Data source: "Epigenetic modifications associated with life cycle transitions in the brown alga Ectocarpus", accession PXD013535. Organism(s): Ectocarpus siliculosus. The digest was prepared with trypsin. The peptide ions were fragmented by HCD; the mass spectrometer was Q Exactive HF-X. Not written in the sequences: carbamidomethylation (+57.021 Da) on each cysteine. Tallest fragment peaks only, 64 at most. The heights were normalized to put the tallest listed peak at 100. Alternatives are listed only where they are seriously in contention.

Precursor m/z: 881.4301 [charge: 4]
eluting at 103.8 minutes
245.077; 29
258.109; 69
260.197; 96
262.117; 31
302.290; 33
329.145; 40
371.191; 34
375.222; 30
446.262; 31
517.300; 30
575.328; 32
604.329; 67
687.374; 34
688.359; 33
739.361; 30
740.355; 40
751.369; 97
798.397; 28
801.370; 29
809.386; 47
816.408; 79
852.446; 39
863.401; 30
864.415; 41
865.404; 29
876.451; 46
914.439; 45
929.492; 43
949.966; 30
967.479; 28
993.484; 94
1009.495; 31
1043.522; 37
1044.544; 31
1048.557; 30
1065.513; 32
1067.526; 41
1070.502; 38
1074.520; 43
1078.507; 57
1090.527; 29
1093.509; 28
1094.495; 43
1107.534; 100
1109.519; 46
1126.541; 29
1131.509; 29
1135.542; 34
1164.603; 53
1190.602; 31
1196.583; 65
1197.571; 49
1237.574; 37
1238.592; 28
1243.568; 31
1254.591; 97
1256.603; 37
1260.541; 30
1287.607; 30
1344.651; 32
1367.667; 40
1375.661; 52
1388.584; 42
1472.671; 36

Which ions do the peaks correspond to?
internal-DE 245.077 | internal-QE 258.109 | y2 260.197 | internal-FN 262.117 | internal-QEA 329.145 | internal-QEL 371.191 | y3 375.222 | y4 446.262 | y5 517.300 | y6 604.329 | y13-NH3(2+) 740.355 | y7 751.369 | y8-CH4SO 816.408 | b16(2+) 914.439 | y9-CH4SO 929.492 | b17(2+) 949.966 | y9 993.484 | b10 1067.526 | b19(2+) 1078.507 | y19(2+) 1090.527 | y10 1107.534 | b20-NH3(2+) 1126.541 | y11-CH4SO 1190.602 | b11 1196.583 | y11-NH3 1237.574 | y11 1254.591 | b22-H2O(2+) 1256.603 | y12 1367.667 | b13 1472.671

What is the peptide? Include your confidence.
1. IVKPEGQEADEFEQQVAQELFNLEM(+15.99)SAADIK (99%)